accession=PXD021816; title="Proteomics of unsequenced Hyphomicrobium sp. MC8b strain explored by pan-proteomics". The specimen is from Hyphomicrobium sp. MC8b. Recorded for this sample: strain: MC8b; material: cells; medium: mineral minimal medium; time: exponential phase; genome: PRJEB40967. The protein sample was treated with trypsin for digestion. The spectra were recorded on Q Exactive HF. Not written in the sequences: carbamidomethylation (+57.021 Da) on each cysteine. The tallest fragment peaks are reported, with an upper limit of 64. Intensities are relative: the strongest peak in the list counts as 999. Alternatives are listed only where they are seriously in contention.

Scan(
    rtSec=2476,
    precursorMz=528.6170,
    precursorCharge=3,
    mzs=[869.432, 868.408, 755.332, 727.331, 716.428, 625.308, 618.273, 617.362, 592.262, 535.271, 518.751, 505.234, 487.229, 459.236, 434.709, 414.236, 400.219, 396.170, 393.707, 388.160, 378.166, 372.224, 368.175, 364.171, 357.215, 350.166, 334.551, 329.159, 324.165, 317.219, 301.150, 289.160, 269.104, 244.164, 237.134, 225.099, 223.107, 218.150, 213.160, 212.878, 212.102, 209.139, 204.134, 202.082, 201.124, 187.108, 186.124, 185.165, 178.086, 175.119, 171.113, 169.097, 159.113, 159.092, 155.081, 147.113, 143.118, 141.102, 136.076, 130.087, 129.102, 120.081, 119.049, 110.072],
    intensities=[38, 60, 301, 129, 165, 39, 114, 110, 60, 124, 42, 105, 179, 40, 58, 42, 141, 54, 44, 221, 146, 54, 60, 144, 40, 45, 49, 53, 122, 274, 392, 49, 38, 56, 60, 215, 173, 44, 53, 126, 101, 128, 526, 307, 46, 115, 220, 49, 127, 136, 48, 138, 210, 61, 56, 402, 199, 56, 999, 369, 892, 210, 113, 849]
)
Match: YSHVMHIVSNVIGK (0.99)
Chemical formula: C71H114N20O19S; Precursor error: +0.1 ppm; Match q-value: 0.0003; Source protein: Anthranilate synthase component 1 (trpE, A0A1I7NWA3); Residues: 403-416; Order taken from the database: Y1-H3, S9-V11
Identified fragments: Imm-H (110.072), y1-H2O (129.102), y1-NH3 (130.087), Imm-Y (136.076), internal IG-CO (143.118), y1 (147.113), y3(2+) (159.113), internal IG (171.113), internal IV-CO (185.165), y2-H2O (186.124), y2-NH3 (187.108), internal SN (202.082), y2 (204.134), internal HV-CO (209.139), internal IV (213.160), a2 (223.107), internal SH (225.099), internal HV (237.134), internal MH (269.104), internal VSN (301.150), y3 (317.219), internal SHV (324.165), internal HVM (368.175), b6(2+) (378.166), b3 (388.160), internal VSNV (400.219), internal IVSN (414.236), b7(2+) (434.709), a4 (459.236), b4 (487.229), internal HVMH (505.234), b9-H2O(2+) (518.751), y6 (617.362), b5 (618.273), b11-H2O(2+) (625.308), y7 (716.428), a6 (727.331), b6 (755.332), b7 (868.408)